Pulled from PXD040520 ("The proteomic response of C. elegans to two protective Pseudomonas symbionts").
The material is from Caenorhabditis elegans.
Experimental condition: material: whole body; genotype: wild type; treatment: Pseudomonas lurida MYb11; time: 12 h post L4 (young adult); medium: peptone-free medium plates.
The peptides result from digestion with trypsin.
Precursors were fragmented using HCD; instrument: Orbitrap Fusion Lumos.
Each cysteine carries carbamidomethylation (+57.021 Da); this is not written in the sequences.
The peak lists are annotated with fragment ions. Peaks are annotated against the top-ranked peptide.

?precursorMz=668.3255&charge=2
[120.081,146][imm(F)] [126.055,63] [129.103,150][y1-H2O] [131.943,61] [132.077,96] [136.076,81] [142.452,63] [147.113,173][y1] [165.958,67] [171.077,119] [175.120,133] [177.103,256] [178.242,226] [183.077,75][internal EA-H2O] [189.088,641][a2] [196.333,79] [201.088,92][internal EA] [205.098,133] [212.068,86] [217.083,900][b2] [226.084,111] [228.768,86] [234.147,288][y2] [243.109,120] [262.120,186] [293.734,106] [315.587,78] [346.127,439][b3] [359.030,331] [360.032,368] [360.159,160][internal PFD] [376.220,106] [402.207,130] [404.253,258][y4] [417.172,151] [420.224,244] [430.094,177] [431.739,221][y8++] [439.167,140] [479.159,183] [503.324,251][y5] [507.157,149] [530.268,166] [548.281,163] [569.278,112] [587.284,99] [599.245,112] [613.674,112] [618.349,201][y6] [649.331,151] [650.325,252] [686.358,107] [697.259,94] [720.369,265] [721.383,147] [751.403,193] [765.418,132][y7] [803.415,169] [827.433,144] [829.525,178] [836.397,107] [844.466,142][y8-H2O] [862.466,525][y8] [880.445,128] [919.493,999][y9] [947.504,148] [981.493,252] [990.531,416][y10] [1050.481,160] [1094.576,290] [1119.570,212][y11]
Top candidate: SEEAGPFDVAVSK (very strong, 99%)
Chemical formula: C58H90N14O22
Calculated monoisotopic mass: 1334.6354 Da
Error: +0.8 ppm
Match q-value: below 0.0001
Protein match: KASH (Klarsicht/ANC-1/Syne Homology) Domain Protein (kdp-1, Q95PZ1)
Protein positions: 96-108
Species: Caenorhabditis elegans
Precursor neutral mass: 1334.636 Da